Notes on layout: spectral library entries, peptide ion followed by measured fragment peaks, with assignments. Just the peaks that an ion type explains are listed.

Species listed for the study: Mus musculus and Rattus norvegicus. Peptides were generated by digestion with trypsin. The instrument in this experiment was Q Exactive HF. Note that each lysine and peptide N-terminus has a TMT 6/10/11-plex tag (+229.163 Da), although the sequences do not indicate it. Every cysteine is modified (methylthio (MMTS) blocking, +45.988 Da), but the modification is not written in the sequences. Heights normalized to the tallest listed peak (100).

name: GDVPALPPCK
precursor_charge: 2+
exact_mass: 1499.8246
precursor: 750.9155
ions:
  141.101: 4  # int. PA-CO
  169.096: 11  # int. PA
  195.112: 2  # int. PP
  197.127: 3  # int. VP
  230.169: 74  # tag ion
  259.195: 2  # a1
  287.189: 9  # b1
  376.273: 13  # y1
  402.216: 100  # b2
  473.289: 15  # a3
  501.283: 42  # b3
  525.270: 3  # y2
  598.333: 11  # b4
  622.320: 13  # y3
  641.378: 8  # a5
  669.373: 26  # b5
  719.373: 95  # y4
  754.464: 14  # a6
  782.457: 40  # b6
  832.457: 7  # y5
  1000.549: 21  # y7
  1099.613: 4  # y8
P(correct): 99%

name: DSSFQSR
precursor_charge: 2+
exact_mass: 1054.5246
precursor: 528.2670
ions:
  112.086: 8  # Imm-R-NH3
  120.080: 100  # Imm-F
  158.091: 44  # y1-NH3
  175.118: 48  # y1
  230.169: 61  # tag ion
  245.123: 13  # y2-NH3
  262.149: 10  # y2
  345.194: 31  # b1
  404.230: 13  # a2
  432.228: 19  # b2
  491.263: 30  # a3
  519.260: 64  # b3
  638.330: 33  # a4
  666.325: 36  # b4
  711.339: 39  # y6
P(correct): 99%

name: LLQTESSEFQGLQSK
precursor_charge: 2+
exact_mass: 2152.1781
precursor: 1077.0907
ions:
  120.080: 7  # Imm-F
  199.070: 2  # int. ES-H2O
  217.081: 1  # int. ES
  230.169: 100  # tag ion
  242.148: 3  # int. LQ
  276.132: 2  # int. FQ
  315.257: 24  # a1
  333.153: 1  # int. FQG
  343.252: 47  # b1
  376.273: 12  # y1
  428.340: 2  # a2
  456.335: 24  # b2
  463.304: 16  # y2
  556.398: 2  # a3
  574.337: 2  # y3-NH3
  584.393: 22  # b3
  591.364: 10  # y3
  685.439: 11  # b4
  704.443: 1  # y4
  761.468: 12  # y5
  786.490: 2  # a5
  814.481: 12  # b5
  889.526: 5  # y6
  901.510: 7  # b6
  988.545: 3  # b7
  1036.597: 7  # y7
  1068.087: 15  # p-H2O^2
  1068.583: 26  # p-NH3^2
  1117.586: 8  # b8
  1165.639: 2  # y8
  1252.664: 2  # y9
  1264.652: 5  # b9
  1339.698: 6  # y10
  1392.715: 7  # b10
  1449.731: 2  # b11
  1450.730: 3  # y11-H2O
  1468.739: 5  # y11
  1562.821: 5  # b12
  1569.795: 7  # y12
  1680.821: 2  # y13-NH3
  1697.848: 4  # y13
  1810.929: 6  # y14
P(correct): 99%

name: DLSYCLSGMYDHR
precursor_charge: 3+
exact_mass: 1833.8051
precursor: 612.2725
ions:
  110.071: 34  # Imm-H
  112.086: 3  # Imm-R-NH3
  136.075: 100  # Imm-Y
  145.060: 2  # int. SG
  157.107: 2  # y1-H2O
  158.091: 8  # y1-NH3
  173.127: 2  # int. LS-CO
  175.118: 40  # y1
  183.112: 2  # int. LS-H2O
  201.122: 3  # int. LS
  230.169: 48  # tag ion
  253.091: 3  # int. DH
  294.165: 4  # y2-H2O
  295.149: 4  # y2-NH3
  312.175: 74  # y2
  345.195: 52  # b1
  427.203: 3  # y3
  430.284: 15  # a2
  433.182: 4  # y7^2
  458.278: 28  # b2
  517.316: 14  # a3
  527.298: 19  # b3-H2O
  545.309: 52  # b3
  590.267: 16  # y4
  680.377: 16  # a4
  690.365: 4  # b4-H2O
  708.373: 55  # b4
  778.326: 21  # y6
  829.376: 8  # a5
  857.366: 38  # b5
  865.357: 32  # y7
  970.456: 3  # b6
  978.438: 3  # y8
P(correct): 99%

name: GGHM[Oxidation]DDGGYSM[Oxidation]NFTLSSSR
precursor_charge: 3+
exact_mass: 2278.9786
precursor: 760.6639
ions:
  110.071: 57  # Imm-H
  112.086: 6  # Imm-R-NH3
  120.080: 20  # Imm-F
  136.075: 67  # Imm-Y
  175.118: 18  # y1
  230.169: 85  # tag ion
  241.138: 38  # b3^2
  245.123: 10  # y2-NH3
  262.150: 12  # y2
  316.215: 17  # a2
  344.211: 77  # b2
  349.181: 11  # y3
  372.168: 19  # b5^2
  429.681: 62  # b6^2
  436.213: 54  # y4
  453.275: 76  # a3
  458.192: 38  # b7^2
  481.268: 100  # b3
  486.703: 44  # b8^2
  549.295: 51  # y5
  602.746: 34  # b10-H2O^2
  650.342: 68  # y6
  794.357: 20  # b6-CH4SO
  797.412: 36  # y7
  911.454: 59  # y8
  994.489: 14  # y9-CH4SO
  1058.488: 14  # y9
  1081.520: 45  # y10-CH4SO
P(correct): 99%

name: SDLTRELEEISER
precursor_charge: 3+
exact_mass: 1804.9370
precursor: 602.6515
ions:
  112.086: 11  # Imm-R-NH3
  158.091: 28  # y1-NH3
  175.118: 96  # y1
  230.169: 100  # tag ion
  287.133: 7  # y2-NH3
  373.169: 70  # y6-NH3^2
  432.227: 77  # b2
  504.273: 14  # y4
  545.312: 12  # b3
  587.315: 11  # b8^2
  596.644: 12  # p-H2O^3
  633.317: 13  # y5
  646.359: 10  # b4
  651.835: 33  # b9^2
  687.860: 12  # y11^2
  751.896: 10  # b11^2
  816.417: 23  # b12^2
  875.443: 9  # y7
  914.477: 26  # b6-NH3
  1004.487: 12  # y8
P(correct): 99%